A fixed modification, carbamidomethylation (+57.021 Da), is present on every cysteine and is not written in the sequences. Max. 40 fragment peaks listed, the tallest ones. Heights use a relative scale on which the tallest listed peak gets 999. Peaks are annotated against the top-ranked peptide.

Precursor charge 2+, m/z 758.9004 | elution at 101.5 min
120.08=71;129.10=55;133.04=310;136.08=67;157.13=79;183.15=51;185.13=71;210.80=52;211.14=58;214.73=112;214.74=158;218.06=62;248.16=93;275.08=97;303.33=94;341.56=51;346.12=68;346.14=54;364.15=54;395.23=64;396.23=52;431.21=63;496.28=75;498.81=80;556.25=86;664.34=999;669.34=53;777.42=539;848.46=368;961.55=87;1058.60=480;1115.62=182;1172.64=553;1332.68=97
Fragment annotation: {"120.08": "imm. F", "133.04": "imm. C(cam)", "157.13": "a2", "183.15": "internal-PL-CO", "185.13": "b2", "211.14": "internal-PL", "218.06": "internal-CG", "275.08": "internal-CGG", "556.25": "b6", "664.34": "y6", "669.34": "b7", "777.42": "y7", "848.46": "y8", "961.55": "y9", "1058.60": "y10", "1115.62": "y11", "1172.64": "y12", "1332.68": "y13"}
Candidate sequences:
  ALCGGPLALPSGTFR, probability 99%
PTMs: only the fixed ones; Molecular formula: C67H109N19O19S; Calculated mass: 1515.7868 Da; Matched intensity: 78%; Cleavages seen: 8 of 14; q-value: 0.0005; Protein match: Deleted in malignant brain tumors 1 protein (Dmbt1, A0A2B4SUF2); Residues: 326-340; Residues whose order the peaks leave open: A1-L2, P10-R15

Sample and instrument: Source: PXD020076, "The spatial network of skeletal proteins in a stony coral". Sample source (organism): Stylophora pistillata. Sample conditions: material: skeleton (cleaned skeletal powder); treatment: BS3 cross-linking; extract: EDTA-soluble skeletal organic matrix. Proteins were digested with trypsin. Measurements were performed with Q Exactive HF as the instrument.